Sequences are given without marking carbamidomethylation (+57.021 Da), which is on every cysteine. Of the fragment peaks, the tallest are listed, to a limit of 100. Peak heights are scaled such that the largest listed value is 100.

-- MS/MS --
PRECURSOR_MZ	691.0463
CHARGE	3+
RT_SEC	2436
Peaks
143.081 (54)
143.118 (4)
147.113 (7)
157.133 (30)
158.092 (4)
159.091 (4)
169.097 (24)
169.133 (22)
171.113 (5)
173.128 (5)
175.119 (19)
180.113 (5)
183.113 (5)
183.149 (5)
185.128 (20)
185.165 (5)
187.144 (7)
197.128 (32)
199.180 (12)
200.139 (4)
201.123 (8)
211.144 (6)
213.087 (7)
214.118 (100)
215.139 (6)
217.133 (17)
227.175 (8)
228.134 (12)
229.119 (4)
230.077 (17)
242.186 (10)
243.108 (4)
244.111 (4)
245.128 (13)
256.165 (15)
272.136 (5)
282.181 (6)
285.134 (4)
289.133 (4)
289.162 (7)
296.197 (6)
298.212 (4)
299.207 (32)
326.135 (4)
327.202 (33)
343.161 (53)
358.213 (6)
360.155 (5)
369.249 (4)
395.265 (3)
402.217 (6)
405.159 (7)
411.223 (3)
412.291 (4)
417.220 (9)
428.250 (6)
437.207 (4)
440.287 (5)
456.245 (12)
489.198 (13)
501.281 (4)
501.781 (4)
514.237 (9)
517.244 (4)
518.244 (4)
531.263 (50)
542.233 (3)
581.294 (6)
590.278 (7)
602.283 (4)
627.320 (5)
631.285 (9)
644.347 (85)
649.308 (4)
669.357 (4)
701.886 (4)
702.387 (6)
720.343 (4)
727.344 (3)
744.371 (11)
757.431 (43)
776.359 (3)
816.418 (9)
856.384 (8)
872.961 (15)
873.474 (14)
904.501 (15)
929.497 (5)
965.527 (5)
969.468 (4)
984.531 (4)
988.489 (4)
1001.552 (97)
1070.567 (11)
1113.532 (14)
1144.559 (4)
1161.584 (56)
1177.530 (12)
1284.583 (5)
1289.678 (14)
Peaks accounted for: y1 +R 175.12 | y2 +N 289.16 | y3 +Q 417.22 | y4 +N 531.26 | y5 +I 644.35 | y6 +I 757.43 | y7 +F 904.50 | y8 +P 1001.55 | y8^2+ 501.28 | y9 +C 1161.58 | y9^2+ 581.29 | y10 +K 1289.68 | y11^2+ +L 701.89 | y13^2+ +ND 816.42 | y14^2+ +L 872.96 | y15^2+ +I 929.50 | b2 +AA 143.08 | b3 +A 214.12 | b4 +I 327.20 | b5 +L 440.29 | b7 +ND 669.36 | b10 +LKC 1070.57 | y1-17 158.09 | y2-17 272.14 | y4-17 514.24 | y5-17 627.32 | y8-17 984.53 | y9-17 1144.56 | a4 299.21 | a5 412.29 | int AI-28 157.13 | int AI 185.13 | int IL-28 199.18 | int LN-28 200.14 | int DL-28 201.12 | int PF-28 217.13 | int IL 227.18 | int LN 228.13 | int DL 229.12 | int ND 230.08 | int LK 242.19 | int NQ 243.11 | int PF 245.13 | int AAI 256.17 | int KC 289.13 | int AIL 298.21 | int LND 343.16 | int PFI 358.21 | int AAIL 369.25 | int LKC 402.22 | int CPF 405.16 | int ILND 456.25 | int DLKC 517.24 | int CPFI 518.24 | y8^2+ isotope 501.78 | y11^2+ isotope 702.39
Proposed peptide: AAAILNDLKCPFIINQNR
ID confidence: confident
Other contenders: none in contention
Modified residues: only the fixed ones
Chemical formula: C91H151N27O26S
Precursor mass error: +6.1 ppm
Cleavages seen: 15 of 17

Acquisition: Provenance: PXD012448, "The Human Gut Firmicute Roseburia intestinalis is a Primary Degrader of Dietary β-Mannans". Taxon: Roseburia intestinalis L1-82. The sample: strain: L1-82; genome: PRJNA30005; medium: YCFA with 0.5% glucose; time: mid-exponential phase. The protease used was trypsin. Acquisition details: instrument Q Exactive, fragmentation HCD.